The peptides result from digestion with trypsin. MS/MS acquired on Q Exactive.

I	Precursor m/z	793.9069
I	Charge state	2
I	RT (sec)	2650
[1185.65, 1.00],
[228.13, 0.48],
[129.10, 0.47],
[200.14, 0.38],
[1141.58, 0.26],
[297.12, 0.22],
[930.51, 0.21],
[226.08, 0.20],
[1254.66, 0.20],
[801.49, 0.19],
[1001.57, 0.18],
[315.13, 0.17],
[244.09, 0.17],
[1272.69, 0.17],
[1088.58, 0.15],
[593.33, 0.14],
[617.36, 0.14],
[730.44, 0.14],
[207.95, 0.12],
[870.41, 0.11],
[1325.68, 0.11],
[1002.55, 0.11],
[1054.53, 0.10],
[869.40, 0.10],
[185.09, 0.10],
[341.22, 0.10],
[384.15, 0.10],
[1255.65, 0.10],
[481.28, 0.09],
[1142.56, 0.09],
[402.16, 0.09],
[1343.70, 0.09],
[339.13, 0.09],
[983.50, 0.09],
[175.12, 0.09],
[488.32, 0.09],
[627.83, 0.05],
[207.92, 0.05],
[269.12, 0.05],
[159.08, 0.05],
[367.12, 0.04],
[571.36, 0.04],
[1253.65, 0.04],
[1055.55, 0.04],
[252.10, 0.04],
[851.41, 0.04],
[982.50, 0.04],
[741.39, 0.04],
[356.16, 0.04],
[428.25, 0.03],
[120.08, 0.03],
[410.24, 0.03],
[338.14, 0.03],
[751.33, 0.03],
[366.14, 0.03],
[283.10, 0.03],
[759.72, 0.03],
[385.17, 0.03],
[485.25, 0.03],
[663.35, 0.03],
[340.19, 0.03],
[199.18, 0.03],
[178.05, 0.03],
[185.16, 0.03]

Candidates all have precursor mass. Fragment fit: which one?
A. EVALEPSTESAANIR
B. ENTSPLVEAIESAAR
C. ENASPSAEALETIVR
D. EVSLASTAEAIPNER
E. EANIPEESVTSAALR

C, sequence ENASPSAEALETIVR. Matches among the b and y ions: 1 for A, 6 for B, 15 for C, 1 for D and 3 for E.

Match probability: 99%
Identified fragments: 1185.65 y11, 297.12 b3-H2O, 930.51 y8, 226.08 b2-H2O, 1254.66 y12-H2O, 801.49 y7, 1001.57 y9, 315.13 b3, 244.09 b2, 1272.69 y12, 1088.58 y10, 593.33 y11^2, 617.36 y5, 730.44 y6, 1325.68 y13-H2O, 185.09 internal SP, 384.15 b4-H2O, 1255.65 y12-NH3, 402.16 b4, 1343.70 y13, 175.12 y1, 488.32 y4, 627.83 y12-H2O^2, 159.08 internal AS, 385.17 internal PSAE, 663.35 y13-H2O^2